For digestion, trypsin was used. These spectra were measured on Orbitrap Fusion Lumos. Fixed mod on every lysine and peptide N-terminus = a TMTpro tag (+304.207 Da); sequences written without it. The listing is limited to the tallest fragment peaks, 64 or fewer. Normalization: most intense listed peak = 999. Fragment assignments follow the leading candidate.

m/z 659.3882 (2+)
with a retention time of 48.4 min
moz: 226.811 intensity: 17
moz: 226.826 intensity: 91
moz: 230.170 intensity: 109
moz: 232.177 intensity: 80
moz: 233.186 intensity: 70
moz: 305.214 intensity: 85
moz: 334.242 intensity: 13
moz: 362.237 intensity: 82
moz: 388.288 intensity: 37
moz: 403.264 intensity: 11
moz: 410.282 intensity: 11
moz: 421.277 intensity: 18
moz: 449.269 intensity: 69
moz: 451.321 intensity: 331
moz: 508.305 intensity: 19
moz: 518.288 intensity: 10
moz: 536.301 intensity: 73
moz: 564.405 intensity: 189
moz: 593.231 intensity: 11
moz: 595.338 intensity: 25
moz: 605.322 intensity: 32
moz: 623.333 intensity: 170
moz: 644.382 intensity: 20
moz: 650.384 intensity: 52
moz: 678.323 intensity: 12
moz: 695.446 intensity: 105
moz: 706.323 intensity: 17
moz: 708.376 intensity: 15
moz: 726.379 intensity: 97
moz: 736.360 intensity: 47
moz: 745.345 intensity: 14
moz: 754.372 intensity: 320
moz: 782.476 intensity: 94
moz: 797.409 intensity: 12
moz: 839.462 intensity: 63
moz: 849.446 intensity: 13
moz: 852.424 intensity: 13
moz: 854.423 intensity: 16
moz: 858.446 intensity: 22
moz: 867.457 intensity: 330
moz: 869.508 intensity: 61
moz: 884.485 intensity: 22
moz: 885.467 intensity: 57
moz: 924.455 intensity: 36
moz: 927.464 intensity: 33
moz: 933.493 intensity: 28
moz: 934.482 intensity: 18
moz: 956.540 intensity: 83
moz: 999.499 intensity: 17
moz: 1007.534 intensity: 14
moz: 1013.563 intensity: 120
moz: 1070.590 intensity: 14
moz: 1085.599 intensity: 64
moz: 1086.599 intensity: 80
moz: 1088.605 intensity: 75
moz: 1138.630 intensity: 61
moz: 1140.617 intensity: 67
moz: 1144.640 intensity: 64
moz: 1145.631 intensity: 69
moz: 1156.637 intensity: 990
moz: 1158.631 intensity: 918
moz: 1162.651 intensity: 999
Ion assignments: 305.214 = cleaved tag; 334.242 = a1; 362.237 = b1; 421.277 = a2; 449.269 = b2; 451.321 = y1; 508.305 = a3; 518.288 = b3-H2O; 536.301 = b3; 564.405 = y2; 595.338 = a4; 605.322 = b4-H2O; 623.333 = b4; 650.384 = precursor-H2O++; 695.446 = y3; 726.379 = a5; 736.360 = b5-H2O; 754.372 = b5; 782.476 = y4; 839.462 = a6; 849.446 = b6-H2O; 867.457 = b6; 869.508 = y5; 956.540 = y6
Sequence: GSSSMLK
Chance of being right: 99%
PTMs: only the fixed ones
Elemental formula: C44[13C]14H102N10[15N]4O17S
Calculated monoisotopic mass: 1316.7619 Da
Explained intensity: 36%
Cleavages seen: 6 of 6
Observed mass: 1316.762 Da
Stretches of unproven order: none